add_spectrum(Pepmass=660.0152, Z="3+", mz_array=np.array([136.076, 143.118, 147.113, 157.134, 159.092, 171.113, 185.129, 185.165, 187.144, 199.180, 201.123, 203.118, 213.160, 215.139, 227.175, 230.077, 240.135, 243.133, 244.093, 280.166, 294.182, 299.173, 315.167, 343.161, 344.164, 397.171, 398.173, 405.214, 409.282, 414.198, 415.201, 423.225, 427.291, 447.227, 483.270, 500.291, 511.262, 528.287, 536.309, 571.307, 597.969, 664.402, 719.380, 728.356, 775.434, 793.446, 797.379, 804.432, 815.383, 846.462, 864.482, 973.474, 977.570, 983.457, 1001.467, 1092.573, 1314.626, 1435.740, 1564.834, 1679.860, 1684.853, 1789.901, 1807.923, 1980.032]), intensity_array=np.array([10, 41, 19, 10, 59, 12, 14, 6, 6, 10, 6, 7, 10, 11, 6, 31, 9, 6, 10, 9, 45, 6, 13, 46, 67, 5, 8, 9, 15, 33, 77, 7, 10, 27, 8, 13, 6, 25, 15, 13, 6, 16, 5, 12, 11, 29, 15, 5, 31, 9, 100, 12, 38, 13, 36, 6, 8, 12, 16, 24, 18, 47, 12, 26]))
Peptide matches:
1. GLQDKDASWLAEKLEFK	0.99
Mods: none
Molecular formula: C90H140N22O28
Calculated mass: 1977.0207 Da
Bond coverage: 13 of 16
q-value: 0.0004
Source protein: Succinate--CoA ligase [GDP-forming] subunit beta, mitochondrial (NEMVEDRAFT_v1g163681, A7RX31)
Protein positions: 202-218
Precursor neutral mass: 1977.024 Da
Marked peaks: 864.482 y7, 159.092 imm W, 1789.901 y15-H2O, 294.182 y2, 143.118 a2, 977.570 y8, 1001.467 b9, 414.198 b4, 815.383 b8, 793.446 y6, 1679.860 y14, 147.113 y1, 1684.853 b15, 1564.834 y13, 664.402 y5, 797.379 b8-H2O, 536.309 y4, 185.129 LA internal, 315.167 KDA internal, 983.457 b9-H2O, 973.474 a9, 1807.923 y15, 171.113 b2, 728.356 b7, 215.139 LE-CO internal, 775.434 y6-H2O, 157.134 LA-CO internal, 244.093 QD internal, 405.214 y3-H2O, 1314.626 b12, 423.225 y3, 243.133 LE internal, 299.173 b3, 397.171 b4-NH3

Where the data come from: Taxon: Nematostella vectensis. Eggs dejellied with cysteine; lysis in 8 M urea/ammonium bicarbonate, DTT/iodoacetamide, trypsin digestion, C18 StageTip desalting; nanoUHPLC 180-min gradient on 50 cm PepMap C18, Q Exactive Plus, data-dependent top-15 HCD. Proteins were digested with trypsin. Peaks come from MaxQuant's processed lists, in which most multiply charged fragments are given as 1+.